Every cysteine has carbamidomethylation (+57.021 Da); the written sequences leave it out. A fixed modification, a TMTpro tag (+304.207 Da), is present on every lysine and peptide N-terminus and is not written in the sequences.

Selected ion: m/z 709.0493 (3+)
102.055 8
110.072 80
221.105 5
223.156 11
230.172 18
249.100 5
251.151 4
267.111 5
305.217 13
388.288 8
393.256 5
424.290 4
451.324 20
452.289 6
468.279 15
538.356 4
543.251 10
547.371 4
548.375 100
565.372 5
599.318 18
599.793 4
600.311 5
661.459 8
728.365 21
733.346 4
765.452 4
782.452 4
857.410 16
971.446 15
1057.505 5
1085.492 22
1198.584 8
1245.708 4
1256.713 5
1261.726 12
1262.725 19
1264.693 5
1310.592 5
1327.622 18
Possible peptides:
1. YMEENNLEHIPK - 99%
Modifications: only the fixed ones; Formula: C82[13C]14H151N19[15N]4O28S; Intensity explained: 75%; Bond coverage: 11 of 11; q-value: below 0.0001; Organism: Mus musculus; Precursor neutral mass: 2124.126 Da; Order taken from the database: none
Interpreted peaks:
102.055,imm. E
110.072,imm. H
223.156,int HI-CO
249.100,int EH-H2O
251.151,int HI
267.111,int EH
305.217,whole tag
451.324,y1+
468.279,b1+
548.375,y2+
599.318,b2+
661.459,y3+
728.365,b3+
857.410,b4+
971.446,b5+
1057.505,a6+
1085.492,b6+
1198.584,b7+
1310.592,b8-NH3+
1327.622,b8+

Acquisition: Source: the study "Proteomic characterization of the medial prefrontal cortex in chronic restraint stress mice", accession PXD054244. The sample comes from Mus musculus. Recorded for this sample: material: medial prefrontal cortex. Proteins were proteolysed with trypsin. Data acquired on Orbitrap Fusion Lumos.